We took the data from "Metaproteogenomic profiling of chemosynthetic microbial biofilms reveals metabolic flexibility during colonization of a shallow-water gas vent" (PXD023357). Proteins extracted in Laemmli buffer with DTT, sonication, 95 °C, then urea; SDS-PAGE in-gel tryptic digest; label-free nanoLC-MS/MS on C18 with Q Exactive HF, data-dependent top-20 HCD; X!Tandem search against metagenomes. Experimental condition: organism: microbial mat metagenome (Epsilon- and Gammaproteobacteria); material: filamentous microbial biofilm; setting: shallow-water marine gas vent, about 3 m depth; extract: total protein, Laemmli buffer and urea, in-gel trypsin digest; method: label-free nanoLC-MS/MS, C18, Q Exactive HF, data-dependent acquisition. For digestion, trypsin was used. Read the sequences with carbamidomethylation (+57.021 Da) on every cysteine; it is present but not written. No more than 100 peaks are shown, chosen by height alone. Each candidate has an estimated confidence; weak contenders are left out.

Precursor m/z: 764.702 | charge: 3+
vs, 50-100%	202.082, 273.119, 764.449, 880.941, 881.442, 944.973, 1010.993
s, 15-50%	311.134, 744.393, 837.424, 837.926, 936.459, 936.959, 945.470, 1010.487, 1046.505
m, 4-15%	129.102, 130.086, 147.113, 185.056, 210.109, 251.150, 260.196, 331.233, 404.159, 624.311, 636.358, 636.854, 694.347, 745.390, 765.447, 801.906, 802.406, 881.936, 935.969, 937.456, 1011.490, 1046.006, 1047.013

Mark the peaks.
* 147.113 = y1
* 260.196 = y2
* 331.233 = y3
* 636.358 = y11++
* 744.393 = y13++
* 801.906 = y14++
* 837.424 = y15++
* 880.941 = y16++
* 944.973 = y17++
* 1010.487 = y18++
* 1046.006 = y19++
* 202.082 = b2
* 273.119 = b3
* 404.159 = b4
* 129.102 = y1-H2O
* 130.086 = y1-NH3
* 935.969 = y17-H2O++
* 936.459 = y17-NH3++
* 185.056 = b2-NH3
* 636.854 = y11++ 13C
* 802.406 = y14++ 13C
* 837.926 = y15++ 13C
* 881.442 = y16++ 13C
* 881.936 = y16++ 13C2
* 936.959 = y17-NH3++ 13C
* 937.456 = y17-NH3++ 13C2
* 945.470 = y17++ 13C
* 1010.993 = y18++ 13C
* 1011.490 = y18++ 13C2

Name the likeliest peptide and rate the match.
{"SNAMQSADSEAQINRQETALK": "high"}